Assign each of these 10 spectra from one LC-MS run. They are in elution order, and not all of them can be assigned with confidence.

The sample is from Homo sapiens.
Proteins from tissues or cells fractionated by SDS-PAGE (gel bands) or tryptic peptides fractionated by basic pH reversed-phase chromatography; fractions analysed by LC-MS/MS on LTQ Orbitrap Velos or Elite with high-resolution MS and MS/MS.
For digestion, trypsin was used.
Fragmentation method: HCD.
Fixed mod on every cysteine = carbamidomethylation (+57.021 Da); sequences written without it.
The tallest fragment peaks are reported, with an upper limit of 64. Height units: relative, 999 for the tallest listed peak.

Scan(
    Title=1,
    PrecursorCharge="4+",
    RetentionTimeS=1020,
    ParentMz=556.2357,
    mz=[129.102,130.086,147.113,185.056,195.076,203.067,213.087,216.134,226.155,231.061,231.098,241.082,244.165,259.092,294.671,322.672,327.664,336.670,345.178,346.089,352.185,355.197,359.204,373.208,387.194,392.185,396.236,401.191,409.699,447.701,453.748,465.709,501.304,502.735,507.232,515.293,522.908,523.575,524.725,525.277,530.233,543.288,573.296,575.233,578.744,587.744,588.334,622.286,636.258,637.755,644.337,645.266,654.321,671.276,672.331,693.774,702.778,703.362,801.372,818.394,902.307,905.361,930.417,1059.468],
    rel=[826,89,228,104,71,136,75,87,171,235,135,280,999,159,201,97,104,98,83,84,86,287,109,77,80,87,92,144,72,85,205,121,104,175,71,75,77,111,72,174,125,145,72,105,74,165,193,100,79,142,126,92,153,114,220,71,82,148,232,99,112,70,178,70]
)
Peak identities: y1-H2O 129.102 | y1-NH3 130.086 | y1 147.113 | internal DS-H2O 185.056 | internal DS 203.067 | internal SK 216.134 | y2-H2O 226.155 | internal DD 231.061 | internal EE-CO 231.098 | internal EE-H2O 241.082 | y2 244.165 | internal EE 259.092 | y5++ 294.671 | b5-H2O++ 327.664 | b5++ 336.670 | internal SKE 345.178 | internal DDD 346.089 | y6++ 352.185 | y3-H2O 355.197 | y3 373.208 | b6-H2O++ 392.185 | b3-H2O 396.236 | b6++ 401.191 | y7++ 409.699 | b7++ 465.709 | y4 501.304 | a4 515.293 | y9++ 524.725 | b4-H2O 525.277 | b8++ 530.233 | b4 543.288 | b9-H2O++ 578.744 | b9++ 587.744 | y5 588.334 | b10-H2O++ 636.258 | y11-H2O++ 637.755 | a5 644.337 | b10++ 645.266 | b5-H2O 654.321 | b5 672.331 | b11-H2O++ 693.774 | b11++ 702.778 | y6 703.362 | b6 801.372 | y7 818.394 | b7 930.417 | b8 1059.468
Match: RKEEEEEEDDDDDSKEPK, very high, 99%

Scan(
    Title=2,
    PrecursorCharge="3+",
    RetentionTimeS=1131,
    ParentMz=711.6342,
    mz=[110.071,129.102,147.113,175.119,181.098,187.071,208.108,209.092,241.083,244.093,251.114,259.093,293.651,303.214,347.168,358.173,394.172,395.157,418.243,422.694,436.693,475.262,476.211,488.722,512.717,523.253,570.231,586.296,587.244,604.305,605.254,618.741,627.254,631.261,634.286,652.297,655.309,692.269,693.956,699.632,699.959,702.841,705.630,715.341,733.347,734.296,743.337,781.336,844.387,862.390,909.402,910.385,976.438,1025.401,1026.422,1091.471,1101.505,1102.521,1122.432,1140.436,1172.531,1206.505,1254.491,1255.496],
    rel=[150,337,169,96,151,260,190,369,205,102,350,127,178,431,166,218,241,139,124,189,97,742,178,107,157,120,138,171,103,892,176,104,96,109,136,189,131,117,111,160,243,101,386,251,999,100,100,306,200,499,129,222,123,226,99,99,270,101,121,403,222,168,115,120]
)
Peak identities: y1-H2O 129.102 | y1 147.113 | internal GE 187.071 | b2-H2O 208.108 | b2-NH3 209.092 | internal EE-H2O 241.083 | internal NE 244.093 | internal EE 259.093 | y5-H2O++ 293.651 | y2 303.214 | y6-H2O++ 358.173 | b4-H2O 394.172 | b4-NH3 395.157 | y3 418.243 | y7-H2O++ 422.694 | y4 475.262 | y8++ 488.722 | b9-H2O++ 512.717 | b5-NH3 523.253 | b10-H2O++ 570.231 | y5-H2O 586.296 | y5 604.305 | b11-H2O++ 627.254 | b6-NH3 652.297 | b12-NH3++ 692.269 | parent-H2O+++ 705.630 | y6-H2O 715.341 | y6 733.347 | b7-NH3 781.336 | y7-H2O 844.387 | y7 862.390 | b8-H2O 909.402 | b8-NH3 910.385 | y8 976.438 | b9-NH3 1025.401 | y9 1091.471 | b10-NH3 1140.436
Match: QPGEKEEEDDNEEEGDRK, very high, 99%

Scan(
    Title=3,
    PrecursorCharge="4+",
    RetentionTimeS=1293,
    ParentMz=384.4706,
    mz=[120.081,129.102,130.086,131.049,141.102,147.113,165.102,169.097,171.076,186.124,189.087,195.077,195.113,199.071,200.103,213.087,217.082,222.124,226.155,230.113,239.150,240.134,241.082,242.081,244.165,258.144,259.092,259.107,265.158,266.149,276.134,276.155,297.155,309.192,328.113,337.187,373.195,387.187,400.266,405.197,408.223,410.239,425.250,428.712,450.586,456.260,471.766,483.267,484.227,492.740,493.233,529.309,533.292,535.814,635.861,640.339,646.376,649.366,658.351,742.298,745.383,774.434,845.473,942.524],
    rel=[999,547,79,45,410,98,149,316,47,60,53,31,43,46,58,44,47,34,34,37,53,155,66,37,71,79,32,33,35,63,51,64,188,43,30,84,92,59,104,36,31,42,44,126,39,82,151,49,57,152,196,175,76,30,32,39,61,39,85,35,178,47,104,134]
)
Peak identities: y1-H2O 129.102 | y1-NH3 130.086 | a2 141.102 | y1 147.113 | b2 169.097 | internal APA 240.134 | y2-H2O 258.144 | b3 266.149 | y2 276.155 | internal PAQ 297.155 | a4 309.192 | b4 337.187 | y3-H2O 387.187 | y3 405.197 | internal PAQL 410.239 | internal PAQK 425.250 | y12+++ 456.260 | y8++ 471.766 | y4 533.292 | y9++ 535.814 | y5 646.376 | y6 774.434 | y7 845.473 | y8 942.524
Match: PAPAQKPAQLKEEK, very high, 99%

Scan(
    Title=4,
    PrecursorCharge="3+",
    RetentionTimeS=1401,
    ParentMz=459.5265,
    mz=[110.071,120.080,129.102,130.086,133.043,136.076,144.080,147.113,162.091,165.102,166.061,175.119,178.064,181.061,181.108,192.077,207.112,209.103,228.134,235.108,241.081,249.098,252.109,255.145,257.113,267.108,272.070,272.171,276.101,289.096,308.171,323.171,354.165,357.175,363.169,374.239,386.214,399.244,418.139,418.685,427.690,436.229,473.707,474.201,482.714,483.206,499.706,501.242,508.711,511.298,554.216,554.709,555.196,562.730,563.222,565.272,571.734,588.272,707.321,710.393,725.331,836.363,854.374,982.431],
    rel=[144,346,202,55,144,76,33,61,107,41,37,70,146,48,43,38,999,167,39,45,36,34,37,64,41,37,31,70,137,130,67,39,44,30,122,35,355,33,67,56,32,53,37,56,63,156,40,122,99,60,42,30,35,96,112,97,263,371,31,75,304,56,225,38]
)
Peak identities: imm H 110.071 | imm F 120.080 | imm C(cam) 133.043 | y3++ 165.102 | y1 175.119 | a2 207.112 | b2 235.108 | internal EH-H2O 249.098 | y2-NH3 255.145 | internal EH 267.108 | y2 272.171 | internal CQ 289.096 | y7-H2O++ 354.165 | y7++ 363.169 | y4 386.214 | internal CQE 418.139 | y8-H2O++ 418.685 | y8++ 427.690 | y9-H2O++ 482.714 | y9-NH3++ 483.206 | y5 501.242 | internal CQEH 555.196 | y10-H2O++ 562.730 | y10-NH3++ 563.222 | y10++ 571.734 | y6 588.272 | y7-H2O 707.321 | y7 725.331 | y8-H2O 836.363 | y8 854.374 | y9 982.431
Match: SFCQEHSDGGPR, very high, 99%

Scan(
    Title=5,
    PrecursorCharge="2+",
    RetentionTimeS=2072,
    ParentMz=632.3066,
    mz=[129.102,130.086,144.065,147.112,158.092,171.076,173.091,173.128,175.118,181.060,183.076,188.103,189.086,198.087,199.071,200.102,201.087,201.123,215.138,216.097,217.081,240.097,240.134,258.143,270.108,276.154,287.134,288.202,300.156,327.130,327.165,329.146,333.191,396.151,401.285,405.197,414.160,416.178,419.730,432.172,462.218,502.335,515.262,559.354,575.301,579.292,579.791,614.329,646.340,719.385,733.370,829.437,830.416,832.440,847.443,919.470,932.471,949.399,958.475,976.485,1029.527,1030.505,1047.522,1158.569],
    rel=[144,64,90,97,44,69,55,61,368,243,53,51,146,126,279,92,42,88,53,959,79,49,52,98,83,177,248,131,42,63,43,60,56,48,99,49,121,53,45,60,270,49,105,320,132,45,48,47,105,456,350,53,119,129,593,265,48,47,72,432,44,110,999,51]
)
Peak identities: y1-NH3 158.092 | internal AE-CO 173.091 | y1 175.118 | internal AE-H2O 183.076 | a2 188.103 | b2-H2O 198.087 | b2-NH3 199.071 | internal QA 200.102 | internal AE 201.087 | internal TL 215.138 | b2 216.097 | b3-NH3 270.108 | b3 287.134 | y2 288.202 | internal QAE 329.146 | y3 401.285 | b4 416.178 | y4 502.335 | y9-H2O++ 515.262 | y5 559.354 | y10-H2O++ 579.292 | y10-H2O++ 13C 579.791 | y6 719.385 | y7-H2O 829.437 | y7-NH3 830.416 | y7 847.443 | y8-H2O 958.475 | y8 976.485 | y9 1047.522
Match: SQAEQCGTLIR with an M+1 precursor, high, 90%
Probably co-isolated: DTQSVSAIGEEK [z=2] - y1 147.112 | b2 217.081 | y2 276.154 | y3 405.197 | b4 432.172 | y4 462.218 | y5 575.301 | y6 646.340 | y7 733.370 | y8 832.440 | y9 919.470

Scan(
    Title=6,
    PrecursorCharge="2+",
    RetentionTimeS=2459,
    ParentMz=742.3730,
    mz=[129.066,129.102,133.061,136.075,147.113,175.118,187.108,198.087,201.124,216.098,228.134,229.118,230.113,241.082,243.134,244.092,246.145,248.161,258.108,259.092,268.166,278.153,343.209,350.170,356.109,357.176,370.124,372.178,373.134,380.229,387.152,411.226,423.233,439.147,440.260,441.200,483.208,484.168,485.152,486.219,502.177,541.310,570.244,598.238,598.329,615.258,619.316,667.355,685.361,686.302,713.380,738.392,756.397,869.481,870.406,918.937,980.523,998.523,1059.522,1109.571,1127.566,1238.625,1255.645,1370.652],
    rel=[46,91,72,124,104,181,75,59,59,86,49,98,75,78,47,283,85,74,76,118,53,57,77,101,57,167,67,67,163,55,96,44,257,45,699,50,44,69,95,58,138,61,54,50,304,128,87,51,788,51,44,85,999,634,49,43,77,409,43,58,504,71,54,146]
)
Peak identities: y1 175.118 | internal ASG-H2O 198.087 | a2 201.124 | internal ASG 216.098 | b2 229.118 | internal QE-CO 230.113 | internal EE-H2O 241.082 | internal EL 243.134 | internal N[+0.9840]Q 244.092 | internal QE 258.108 | internal EE 259.092 | y3 343.209 | b3 357.176 | internal EEL 372.178 | internal N[+0.9840]QE 373.134 | internal QEE 387.152 | y4-NH3 423.233 | y4 440.260 | b4 486.219 | internal N[+0.9840]QEE 502.177 | y5 541.310 | b5-NH3 598.238 | y6 598.329 | b5 615.258 | y12-H2O++ 619.316 | y7-H2O 667.355 | y7 685.361 | y8-H2O 738.392 | y8 756.397 | y9 869.481 | y10 998.523 | y11 1127.566 | y13 1370.652
Match: IN[+0.9840]QEELASGTPPAR, high, 95%; or INQ[+0.9840]EELASGTPPAR, very low, 5%

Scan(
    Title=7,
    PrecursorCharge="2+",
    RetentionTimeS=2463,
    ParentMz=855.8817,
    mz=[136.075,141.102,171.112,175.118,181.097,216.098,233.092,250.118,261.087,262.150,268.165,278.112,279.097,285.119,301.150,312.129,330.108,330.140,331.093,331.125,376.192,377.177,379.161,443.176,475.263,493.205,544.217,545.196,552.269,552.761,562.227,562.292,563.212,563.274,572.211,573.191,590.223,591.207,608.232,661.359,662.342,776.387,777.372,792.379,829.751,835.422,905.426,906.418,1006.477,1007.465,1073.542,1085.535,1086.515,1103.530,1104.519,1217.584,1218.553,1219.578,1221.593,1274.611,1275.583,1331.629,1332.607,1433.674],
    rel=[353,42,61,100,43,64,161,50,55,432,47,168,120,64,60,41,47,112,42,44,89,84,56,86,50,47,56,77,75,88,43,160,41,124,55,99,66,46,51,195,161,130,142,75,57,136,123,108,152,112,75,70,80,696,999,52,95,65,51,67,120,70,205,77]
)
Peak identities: imm Y 136.075 | y1 175.118 | internal NT 216.098 | a2 250.118 | b2-NH3 261.087 | y2 262.150 | b2 278.112 | internal SVN 301.150 | internal NTGG 330.140 | internal TGGN[+0.9840] 331.125 | y3 376.192 | b3 379.161 | internal N[+0.9840]PTE 443.176 | y4 475.263 | b5 493.205 | y10++ 552.269 | y5 562.292 | b6-H2O 590.223 | b6-NH3 591.207 | b6 608.232 | y6 661.359 | y7 776.387 | y8 905.426 | y9 1006.477 | y10-H2O 1085.535 | y10-NH3 1086.515 | y10 1103.530 | y11 1218.553 | y12 1275.583 | y13 1332.607
Match: YNTGGN[+0.9840]PTEDVSVNSR, very high, 99%

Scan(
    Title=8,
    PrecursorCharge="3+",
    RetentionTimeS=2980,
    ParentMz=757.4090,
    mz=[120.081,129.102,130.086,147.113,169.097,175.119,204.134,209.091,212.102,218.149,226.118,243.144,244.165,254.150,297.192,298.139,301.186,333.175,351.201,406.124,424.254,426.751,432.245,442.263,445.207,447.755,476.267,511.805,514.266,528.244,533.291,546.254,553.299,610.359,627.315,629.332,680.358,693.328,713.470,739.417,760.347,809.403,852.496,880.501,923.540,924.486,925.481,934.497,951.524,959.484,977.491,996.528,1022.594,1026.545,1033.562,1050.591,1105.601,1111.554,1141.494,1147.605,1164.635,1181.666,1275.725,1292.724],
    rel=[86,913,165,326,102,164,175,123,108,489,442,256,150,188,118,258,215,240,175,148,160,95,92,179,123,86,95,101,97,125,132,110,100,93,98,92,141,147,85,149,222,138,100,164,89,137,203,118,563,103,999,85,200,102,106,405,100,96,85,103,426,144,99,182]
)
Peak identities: imm F 120.081 | y1-H2O 129.102 | y1-NH3 130.086 | y1 147.113 | a2 169.097 | y2 218.149 | a3 226.118 | internal KPA 297.192 | internal PAE 298.139 | y3 333.175 | y4 432.245 | internal PAEF 445.207 | y5 533.291 | internal PAEFT 546.254 | y10++ 553.299 | y6 680.358 | y7 809.403 | b10-H2O 934.497 | y9-H2O 959.484 | y9 977.491 | b11-H2O 1033.562 | b12-H2O 1147.605
Match: [+42.0106]-GPGLEKTGVAVNKPAEFTVDAK, high, 90%

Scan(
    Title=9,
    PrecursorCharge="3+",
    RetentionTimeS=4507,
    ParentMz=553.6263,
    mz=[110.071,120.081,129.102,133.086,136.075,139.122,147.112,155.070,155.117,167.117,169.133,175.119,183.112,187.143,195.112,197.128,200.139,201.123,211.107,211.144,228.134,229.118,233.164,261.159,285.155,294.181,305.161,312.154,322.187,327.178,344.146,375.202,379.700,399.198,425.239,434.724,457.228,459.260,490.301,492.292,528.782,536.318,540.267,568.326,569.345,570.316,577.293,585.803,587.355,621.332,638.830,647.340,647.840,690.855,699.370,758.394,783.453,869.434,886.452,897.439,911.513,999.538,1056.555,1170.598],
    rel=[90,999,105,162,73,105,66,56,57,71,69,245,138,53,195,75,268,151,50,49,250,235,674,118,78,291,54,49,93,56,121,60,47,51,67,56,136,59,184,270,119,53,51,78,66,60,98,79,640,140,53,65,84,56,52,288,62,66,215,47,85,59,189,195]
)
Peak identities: imm H 110.071 | imm F 120.081 | y1 175.119 | internal LN-CO 200.139 | internal IN[+0.9840]-CO 201.123 | internal LN 228.134 | internal IN[+0.9840] 229.118 | a2 233.164 | b2 261.159 | internal LNG 285.155 | y2-NH3 305.161 | y2 322.187 | y6++ 379.700 | y7-H2O++ 434.724 | y4 492.292 | y9++ 528.782 | y10-NH3++ 577.293 | y10++ 585.803 | y5 621.332 | y12-H2O++ 690.855 | y6 758.394 | y7 886.452 | y8 999.538 | y9 1056.555 | y10 1170.598
Match: FIN[+0.9840]LNGLQHEGIFR, moderate, 75%; or FINLNGLQHEGIFR with an M+1 precursor, very low, 10%; or FINLN[+0.9840]GLQHEGIFR, very low, 10%

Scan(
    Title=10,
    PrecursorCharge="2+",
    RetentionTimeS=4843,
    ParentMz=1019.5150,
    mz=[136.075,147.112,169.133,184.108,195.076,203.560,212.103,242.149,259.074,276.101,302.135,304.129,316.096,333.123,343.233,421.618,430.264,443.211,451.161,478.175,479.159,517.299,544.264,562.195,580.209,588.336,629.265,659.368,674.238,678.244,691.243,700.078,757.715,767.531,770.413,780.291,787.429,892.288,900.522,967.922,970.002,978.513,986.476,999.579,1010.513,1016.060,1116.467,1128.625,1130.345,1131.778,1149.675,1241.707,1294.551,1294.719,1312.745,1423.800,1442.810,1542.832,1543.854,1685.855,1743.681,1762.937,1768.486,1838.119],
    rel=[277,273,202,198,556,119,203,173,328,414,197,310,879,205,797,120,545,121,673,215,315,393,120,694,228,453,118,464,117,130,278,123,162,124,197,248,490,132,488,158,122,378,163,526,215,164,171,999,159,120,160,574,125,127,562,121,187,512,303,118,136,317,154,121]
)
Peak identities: imm Y 136.075 | y1 147.112 | b2-CH4SO 212.103 | internal IQ 242.149 | b2-NH3 259.074 | b2 276.101 | internal TEA 302.135 | b3-NH3 316.096 | b3 333.123 | y3 343.233 | y4 430.264 | internal EAIE 443.211 | b4-H2O 478.175 | b4-NH3 479.159 | y5 517.299 | b5-NH3 580.209 | y6 588.336 | y7 659.368 | b7-NH3 780.291 | y8 787.429 | y9 900.522 | y10 999.579 | parent-H2O++ 1010.513 | y11 1128.625 | y12 1241.707 | y13-H2O 1294.719 | y13 1312.745 | y15 1542.832 | y17 1762.937
Match: QM[+15.9949]GYTEAIEVIQAASSPVK, very high, 99%